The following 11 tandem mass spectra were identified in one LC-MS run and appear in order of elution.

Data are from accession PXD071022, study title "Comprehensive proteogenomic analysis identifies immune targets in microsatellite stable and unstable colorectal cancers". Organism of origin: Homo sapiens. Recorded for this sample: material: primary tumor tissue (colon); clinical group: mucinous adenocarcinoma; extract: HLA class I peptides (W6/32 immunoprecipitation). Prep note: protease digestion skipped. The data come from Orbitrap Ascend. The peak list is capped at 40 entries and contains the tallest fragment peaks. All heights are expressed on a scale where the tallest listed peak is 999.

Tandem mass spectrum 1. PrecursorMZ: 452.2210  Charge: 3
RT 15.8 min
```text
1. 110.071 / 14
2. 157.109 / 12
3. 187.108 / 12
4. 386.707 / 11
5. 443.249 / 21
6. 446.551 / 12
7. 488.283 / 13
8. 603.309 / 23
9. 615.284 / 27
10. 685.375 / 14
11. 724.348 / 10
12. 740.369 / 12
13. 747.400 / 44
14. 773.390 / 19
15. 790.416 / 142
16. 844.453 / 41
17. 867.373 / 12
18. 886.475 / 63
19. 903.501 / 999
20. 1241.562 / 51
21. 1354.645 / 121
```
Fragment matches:
110.071 immonium H
488.283 y4
603.309 y5
615.284 b5
740.369 y6
867.373 b7
1354.645 p
Shortlist:
  RQQSDHDAERL [90%]
Chemical formula: C53H87N21O21
Cleavages seen: 3 of 10
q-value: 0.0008
Measured neutral mass: 1353.641 Da

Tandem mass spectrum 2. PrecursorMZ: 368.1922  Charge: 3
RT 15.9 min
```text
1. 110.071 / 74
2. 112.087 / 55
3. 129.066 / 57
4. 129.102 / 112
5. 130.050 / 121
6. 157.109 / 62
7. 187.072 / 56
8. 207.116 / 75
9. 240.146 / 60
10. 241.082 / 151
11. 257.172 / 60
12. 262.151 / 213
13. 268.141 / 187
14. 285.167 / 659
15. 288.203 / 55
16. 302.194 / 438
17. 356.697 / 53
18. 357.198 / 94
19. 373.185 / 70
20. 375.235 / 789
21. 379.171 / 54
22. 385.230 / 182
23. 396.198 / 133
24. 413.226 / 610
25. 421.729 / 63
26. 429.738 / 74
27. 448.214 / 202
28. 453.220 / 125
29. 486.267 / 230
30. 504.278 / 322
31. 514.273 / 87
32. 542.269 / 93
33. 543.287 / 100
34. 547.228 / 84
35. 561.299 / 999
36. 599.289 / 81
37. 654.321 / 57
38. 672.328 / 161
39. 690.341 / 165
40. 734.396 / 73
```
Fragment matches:
112.087 immonium R-NH3
187.072 int EG
207.116 b3^2+
257.172 a2
268.141 b2-NH3
285.167 b2
288.203 y2
373.185 int ESR
375.235 y3
385.230 a3
396.198 b3-NH3
413.226 b3
486.267 y4-H2O
504.278 y4
514.273 a4
542.269 b4
543.287 y5-H2O
561.299 y5
599.289 b5
672.328 y6-H2O
690.341 y6
Shortlist:
  RQQEGESRL [99%]
Chemical formula: C43H75N17O17
Cleavages seen: 6 of 8
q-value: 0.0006
Measured neutral mass: 1101.555 Da

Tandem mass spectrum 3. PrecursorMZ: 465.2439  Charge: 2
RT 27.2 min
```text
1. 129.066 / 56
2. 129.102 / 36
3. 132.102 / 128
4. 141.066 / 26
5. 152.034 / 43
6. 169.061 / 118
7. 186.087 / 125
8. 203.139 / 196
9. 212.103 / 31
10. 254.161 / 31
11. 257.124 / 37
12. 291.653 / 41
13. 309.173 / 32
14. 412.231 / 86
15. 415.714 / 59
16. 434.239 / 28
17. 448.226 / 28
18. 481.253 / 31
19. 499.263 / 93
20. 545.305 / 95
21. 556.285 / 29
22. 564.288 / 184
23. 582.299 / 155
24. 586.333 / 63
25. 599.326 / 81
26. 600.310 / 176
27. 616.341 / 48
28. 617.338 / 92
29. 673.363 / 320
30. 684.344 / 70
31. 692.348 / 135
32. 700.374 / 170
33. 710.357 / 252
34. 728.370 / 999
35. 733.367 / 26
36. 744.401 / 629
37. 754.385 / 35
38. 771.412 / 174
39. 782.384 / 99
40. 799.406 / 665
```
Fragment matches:
132.102 y1
169.061 b2-NH3
186.087 b2
203.139 y2
257.124 b3
545.305 y5
616.341 y6
673.363 y7
744.401 y8
Shortlist:
  GQAGAARDAL [99%]
Chemical formula: C37H64N14O14
Cleavages seen: 6 of 9
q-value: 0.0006
Measured neutral mass: 928.473 Da
Probably co-isolated: RPSASTQAL [z=2] - b2 254.161, b4 412.231, b5 499.263, b6 600.310, b7 728.370, b8 799.406

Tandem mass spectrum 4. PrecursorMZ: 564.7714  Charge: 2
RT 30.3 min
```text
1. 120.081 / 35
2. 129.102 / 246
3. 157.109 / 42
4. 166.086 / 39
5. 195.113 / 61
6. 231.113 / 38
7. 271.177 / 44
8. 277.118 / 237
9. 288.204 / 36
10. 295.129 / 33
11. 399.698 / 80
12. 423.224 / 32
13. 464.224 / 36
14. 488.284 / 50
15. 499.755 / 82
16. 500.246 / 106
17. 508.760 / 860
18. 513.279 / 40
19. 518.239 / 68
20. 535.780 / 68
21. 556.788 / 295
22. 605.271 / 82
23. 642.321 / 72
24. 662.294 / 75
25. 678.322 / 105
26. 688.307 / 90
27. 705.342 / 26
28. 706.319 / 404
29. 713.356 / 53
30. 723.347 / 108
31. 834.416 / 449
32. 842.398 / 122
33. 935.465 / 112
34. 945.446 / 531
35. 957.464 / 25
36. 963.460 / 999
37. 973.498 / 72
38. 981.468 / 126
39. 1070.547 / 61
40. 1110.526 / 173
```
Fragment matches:
120.081 immonium F
166.086 y1
277.118 y2-H2O
295.129 y2
423.224 y3
518.239 b4
605.271 b5
678.322 a6
688.307 b6-H2O
706.319 b6
834.416 b7
935.465 a8
945.446 b8-H2O
963.460 b8
Shortlist:
  RTMESTKEF [99%]
Chemical formula: C47H77N13O17S
Cleavages seen: 5 of 8
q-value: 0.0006
Measured neutral mass: 1127.528 Da
Probably co-isolated: RQVEEAERL [z=2] - y2 288.204, y4 488.284, b4 513.279, b5 642.321, b6 713.356, b7 842.398, y8 973.498

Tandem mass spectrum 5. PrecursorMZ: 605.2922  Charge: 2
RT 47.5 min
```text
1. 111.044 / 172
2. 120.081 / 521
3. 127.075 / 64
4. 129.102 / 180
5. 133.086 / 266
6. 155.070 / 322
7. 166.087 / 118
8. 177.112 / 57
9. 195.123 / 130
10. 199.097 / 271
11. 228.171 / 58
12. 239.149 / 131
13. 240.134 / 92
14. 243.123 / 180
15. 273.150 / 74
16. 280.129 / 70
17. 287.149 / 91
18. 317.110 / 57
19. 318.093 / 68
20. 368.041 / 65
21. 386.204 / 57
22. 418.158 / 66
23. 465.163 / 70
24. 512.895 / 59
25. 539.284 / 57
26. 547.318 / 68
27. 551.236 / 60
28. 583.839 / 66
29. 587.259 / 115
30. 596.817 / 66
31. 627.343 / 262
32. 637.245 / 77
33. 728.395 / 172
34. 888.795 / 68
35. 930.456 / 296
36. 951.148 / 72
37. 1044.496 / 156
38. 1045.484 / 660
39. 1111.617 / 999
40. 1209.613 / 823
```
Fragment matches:
120.081 immonium F
166.087 y1
239.149 b2-H2O
240.134 b2-NH3
280.129 y2
317.110 int SDN
386.204 b3
418.158 int TSDN
465.163 y4-NH3
539.284 b5-NH3
627.343 b6
637.245 y6-NH3
728.395 b7
930.456 b9
1044.496 b10
Shortlist:
  KQEGIATSDNF [99%]
Chemical formula: C51H80N14O20
Cleavages seen: 5 of 10
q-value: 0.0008
Measured neutral mass: 1208.570 Da

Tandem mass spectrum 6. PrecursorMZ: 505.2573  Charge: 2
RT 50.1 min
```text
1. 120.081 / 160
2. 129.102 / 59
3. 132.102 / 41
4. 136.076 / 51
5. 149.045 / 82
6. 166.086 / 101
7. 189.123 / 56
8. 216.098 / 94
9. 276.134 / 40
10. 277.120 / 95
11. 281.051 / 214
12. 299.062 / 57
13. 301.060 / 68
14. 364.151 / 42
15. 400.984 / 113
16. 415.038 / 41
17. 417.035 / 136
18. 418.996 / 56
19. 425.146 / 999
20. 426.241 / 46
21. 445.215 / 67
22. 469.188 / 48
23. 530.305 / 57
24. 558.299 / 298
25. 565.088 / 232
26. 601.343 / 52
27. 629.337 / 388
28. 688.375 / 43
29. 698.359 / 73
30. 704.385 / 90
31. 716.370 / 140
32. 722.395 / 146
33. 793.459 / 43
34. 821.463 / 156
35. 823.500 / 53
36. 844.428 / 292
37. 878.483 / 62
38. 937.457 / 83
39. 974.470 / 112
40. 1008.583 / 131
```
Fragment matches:
120.081 immonium F
166.086 y1
276.134 y2-H2O
277.120 y2-NH3
364.151 y3-NH3
445.215 b4
530.305 a5
558.299 b5
601.343 a6
629.337 b6
688.375 a7
698.359 b7-H2O
716.370 b7
844.428 b8
Shortlist:
  RNSSIASQF [99%]
Chemical formula: C42H68N14O15
Cleavages seen: 5 of 8
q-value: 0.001
Measured neutral mass: 1008.500 Da

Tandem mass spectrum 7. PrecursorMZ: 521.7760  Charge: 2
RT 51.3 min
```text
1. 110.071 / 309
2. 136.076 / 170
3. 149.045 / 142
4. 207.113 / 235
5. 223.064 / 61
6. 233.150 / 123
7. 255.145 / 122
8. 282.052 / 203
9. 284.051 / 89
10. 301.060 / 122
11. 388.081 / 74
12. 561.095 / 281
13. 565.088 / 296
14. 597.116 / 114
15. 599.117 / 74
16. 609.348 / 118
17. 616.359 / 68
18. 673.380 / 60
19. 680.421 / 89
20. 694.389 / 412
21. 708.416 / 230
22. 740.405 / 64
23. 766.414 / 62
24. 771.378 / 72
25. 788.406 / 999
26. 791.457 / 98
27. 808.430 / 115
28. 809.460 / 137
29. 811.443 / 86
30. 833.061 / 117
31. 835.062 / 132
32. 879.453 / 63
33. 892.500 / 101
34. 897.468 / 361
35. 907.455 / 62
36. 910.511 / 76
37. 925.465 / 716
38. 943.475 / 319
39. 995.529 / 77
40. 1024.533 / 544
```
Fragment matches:
110.071 immonium H
255.145 y2
616.359 b5
673.380 b6
771.378 b7-NH3
788.406 b7
897.468 a8
907.455 b8-H2O
925.465 b8
Shortlist:
  RQALFGDHV [99%]
Chemical formula: C46H71N15O13
Cleavages seen: 4 of 8
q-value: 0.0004
Measured neutral mass: 1041.537 Da

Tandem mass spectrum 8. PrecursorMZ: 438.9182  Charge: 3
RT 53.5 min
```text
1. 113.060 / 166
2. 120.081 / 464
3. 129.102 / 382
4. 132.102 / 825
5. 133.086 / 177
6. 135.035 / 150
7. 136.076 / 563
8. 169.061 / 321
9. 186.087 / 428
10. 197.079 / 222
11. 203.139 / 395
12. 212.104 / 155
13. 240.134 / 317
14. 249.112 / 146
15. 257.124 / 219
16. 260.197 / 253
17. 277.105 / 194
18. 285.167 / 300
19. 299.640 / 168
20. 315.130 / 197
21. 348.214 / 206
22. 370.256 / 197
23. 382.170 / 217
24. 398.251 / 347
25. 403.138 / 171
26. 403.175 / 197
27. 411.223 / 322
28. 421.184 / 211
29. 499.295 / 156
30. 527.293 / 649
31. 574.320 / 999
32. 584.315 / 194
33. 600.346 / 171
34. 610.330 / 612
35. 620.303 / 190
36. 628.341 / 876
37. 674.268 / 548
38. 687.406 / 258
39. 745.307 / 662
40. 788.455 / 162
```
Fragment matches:
132.102 y1
186.087 int GQ
260.197 y2
285.167 b2
315.130 int GQE
370.256 a3
398.251 b3
499.295 a4
527.293 b4
574.320 y5
600.346 a5
610.330 b5-H2O
628.341 b5
687.406 y6
788.455 y7
Shortlist:
  RQLETLGQEKL [99%]
Chemical formula: C56H99N17O19
Cleavages seen: 7 of 10
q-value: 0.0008
Measured neutral mass: 1313.733 Da

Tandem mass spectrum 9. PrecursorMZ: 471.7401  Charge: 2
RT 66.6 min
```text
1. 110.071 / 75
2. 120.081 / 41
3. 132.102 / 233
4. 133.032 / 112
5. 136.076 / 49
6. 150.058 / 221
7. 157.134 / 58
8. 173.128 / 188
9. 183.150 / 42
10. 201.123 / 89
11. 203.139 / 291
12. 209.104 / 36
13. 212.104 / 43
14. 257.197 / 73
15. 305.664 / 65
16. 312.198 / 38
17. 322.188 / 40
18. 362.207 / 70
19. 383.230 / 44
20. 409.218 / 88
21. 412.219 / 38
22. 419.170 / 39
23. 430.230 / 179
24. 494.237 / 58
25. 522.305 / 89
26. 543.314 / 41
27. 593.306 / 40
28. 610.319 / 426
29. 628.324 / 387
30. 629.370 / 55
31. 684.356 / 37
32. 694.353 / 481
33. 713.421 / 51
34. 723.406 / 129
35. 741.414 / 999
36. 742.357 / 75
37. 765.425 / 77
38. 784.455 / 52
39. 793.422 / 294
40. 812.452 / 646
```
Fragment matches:
110.071 immonium H
150.058 y1
173.128 a2
201.123 b2
322.188 int IAH
409.218 b4
522.305 b5
694.353 b7
742.357 y7
765.425 a8
793.422 b8
Shortlist:
  SIAHIGDVM [99%]
Chemical formula: C40H67N11O13S
Cleavages seen: 5 of 8
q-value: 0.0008
Measured neutral mass: 941.466 Da

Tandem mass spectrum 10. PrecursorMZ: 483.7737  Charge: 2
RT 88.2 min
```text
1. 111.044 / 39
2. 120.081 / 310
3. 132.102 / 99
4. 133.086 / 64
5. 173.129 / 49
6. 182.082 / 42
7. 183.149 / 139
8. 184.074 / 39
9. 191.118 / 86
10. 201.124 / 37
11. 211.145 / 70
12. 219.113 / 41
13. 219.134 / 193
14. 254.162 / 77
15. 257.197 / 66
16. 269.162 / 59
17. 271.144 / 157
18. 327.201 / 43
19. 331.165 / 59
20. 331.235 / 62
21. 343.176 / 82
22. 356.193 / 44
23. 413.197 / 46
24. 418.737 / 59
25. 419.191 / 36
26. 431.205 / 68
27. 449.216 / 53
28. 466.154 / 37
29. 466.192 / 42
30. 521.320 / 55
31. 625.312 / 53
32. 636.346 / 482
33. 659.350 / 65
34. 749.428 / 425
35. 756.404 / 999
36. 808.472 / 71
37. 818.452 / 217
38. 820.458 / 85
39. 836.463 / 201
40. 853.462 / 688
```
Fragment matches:
120.081 immonium F
132.102 y1
183.149 a2
211.145 b2
269.162 y2
356.193 y3
625.312 int PGVFSH
659.350 y6
756.404 y7
853.462 y8
Shortlist:
  LPPGVFSHL [99%]
Chemical formula: C47H71N11O11
Cleavages seen: 6 of 8
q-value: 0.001
Measured neutral mass: 965.533 Da

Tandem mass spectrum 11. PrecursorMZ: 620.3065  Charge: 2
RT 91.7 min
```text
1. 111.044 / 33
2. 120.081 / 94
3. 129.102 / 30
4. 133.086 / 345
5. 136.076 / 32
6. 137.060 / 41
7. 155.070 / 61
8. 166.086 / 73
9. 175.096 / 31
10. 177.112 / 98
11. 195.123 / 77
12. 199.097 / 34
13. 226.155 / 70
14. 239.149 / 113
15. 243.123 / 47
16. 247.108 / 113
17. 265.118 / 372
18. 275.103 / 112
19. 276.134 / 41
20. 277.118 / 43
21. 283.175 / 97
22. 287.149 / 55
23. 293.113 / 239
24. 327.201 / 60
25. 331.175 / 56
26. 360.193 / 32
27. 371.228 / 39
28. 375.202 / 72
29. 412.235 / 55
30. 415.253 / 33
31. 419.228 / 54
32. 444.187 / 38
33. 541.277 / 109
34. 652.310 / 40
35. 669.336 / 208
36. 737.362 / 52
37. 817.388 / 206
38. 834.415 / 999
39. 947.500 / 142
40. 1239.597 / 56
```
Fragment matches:
120.081 immonium F
136.076 immonium Y
166.086 y1
226.155 int PK
265.118 a2
275.103 b2-H2O
276.134 y2-H2O
277.118 y2-NH3
293.113 b2
412.235 int PKW
444.187 int WEQ
541.277 int PKWE
669.336 int PKWEQ
737.362 y5
817.388 y6-NH3
834.415 y6
947.500 y7
1239.597 p
Shortlist:
  EYIPKWEQF [99%]
Chemical formula: C61H82N12O16
Cleavages seen: 4 of 8
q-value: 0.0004
Measured neutral mass: 1238.598 Da